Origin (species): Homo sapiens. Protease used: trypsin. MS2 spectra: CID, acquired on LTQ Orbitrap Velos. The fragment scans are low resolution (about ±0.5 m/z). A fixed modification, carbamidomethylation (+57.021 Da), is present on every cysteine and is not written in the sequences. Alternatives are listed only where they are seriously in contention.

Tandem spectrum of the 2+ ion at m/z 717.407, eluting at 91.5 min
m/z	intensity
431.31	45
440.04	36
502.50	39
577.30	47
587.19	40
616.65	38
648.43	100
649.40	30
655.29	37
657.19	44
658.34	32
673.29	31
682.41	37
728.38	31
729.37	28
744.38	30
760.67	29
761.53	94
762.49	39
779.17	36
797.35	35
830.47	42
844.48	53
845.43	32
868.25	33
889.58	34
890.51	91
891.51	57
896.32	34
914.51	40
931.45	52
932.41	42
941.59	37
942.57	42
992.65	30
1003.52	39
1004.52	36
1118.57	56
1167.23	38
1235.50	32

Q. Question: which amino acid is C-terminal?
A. K = lysine.

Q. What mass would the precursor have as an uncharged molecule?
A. Taking the proton mass 1.00728 off the m/z and then multiplying by 2 gives 1432.799 Da.

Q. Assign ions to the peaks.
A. 577.30 is y4; 648.43 is y5; 761.53 is y6; 890.51 is y7; 1003.52 is y8; 502.50 is y8(2+); 1118.57 is y9; 431.31 is b4; 673.29 is b6; 649.40 is y5 isotope; 762.49 is y6 isotope; 891.51 is y7 isotope

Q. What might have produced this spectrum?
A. MALDIEIATYR(+6.02)K(+4.03) [99%]

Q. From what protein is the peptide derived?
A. Vimentin (VIM, P08670), residues 391 to 402; the same sequence is also encoded elsewhere (other genes: 1).

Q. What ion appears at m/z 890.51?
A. Ion y7 is the peak at m/z 890.51: the last 7 residues (EIATYRK), charge 1+.

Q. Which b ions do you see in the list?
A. b4 and b6.